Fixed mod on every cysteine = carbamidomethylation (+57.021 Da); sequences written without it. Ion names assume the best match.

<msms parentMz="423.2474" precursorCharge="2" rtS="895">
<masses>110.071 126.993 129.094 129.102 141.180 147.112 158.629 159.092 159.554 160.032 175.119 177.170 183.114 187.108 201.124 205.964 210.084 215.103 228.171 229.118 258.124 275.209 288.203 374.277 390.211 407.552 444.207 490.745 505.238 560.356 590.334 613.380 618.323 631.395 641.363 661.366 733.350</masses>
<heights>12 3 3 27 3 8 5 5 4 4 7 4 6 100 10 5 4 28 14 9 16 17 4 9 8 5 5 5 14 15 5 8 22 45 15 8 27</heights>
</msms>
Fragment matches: 147.112 -> y1 +K, 275.209 -> y2 +K, 374.277 -> y3 +V, 560.356 -> y4 +W, 631.395 -> y5 +A, 215.103 -> b2 +DV, 129.102 -> y1-H2O, 187.108 -> a2, 228.171 -> int. VK, 258.124 -> int. AW, 159.092 -> imm(W)
Likeliest peptide: DVAWVKK
Assignment confidence: high
Alternative assignments: none
Mods: none
Formula: C40H64N10O10
Precursor error: -0.5 ppm
Cleavages seen: 5 of 6
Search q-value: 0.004
Source protein: Ribosome biogenesis protein WDR12 (WDR12, Q9GZL7)
Protein positions: 145-151
Protein's organism: Homo sapiens
Stretches of unproven order: D1-V2

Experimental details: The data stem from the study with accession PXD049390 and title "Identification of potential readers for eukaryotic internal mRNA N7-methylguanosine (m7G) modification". Taxonomy: Homo sapiens. The sample: strain: HepG2; material: cell lysate; extract: biotinylated RNA probe streptavidin pull-down; fraction: gel band 05. The proteins underwent trypsin digestion. Run on Orbitrap Fusion Lumos.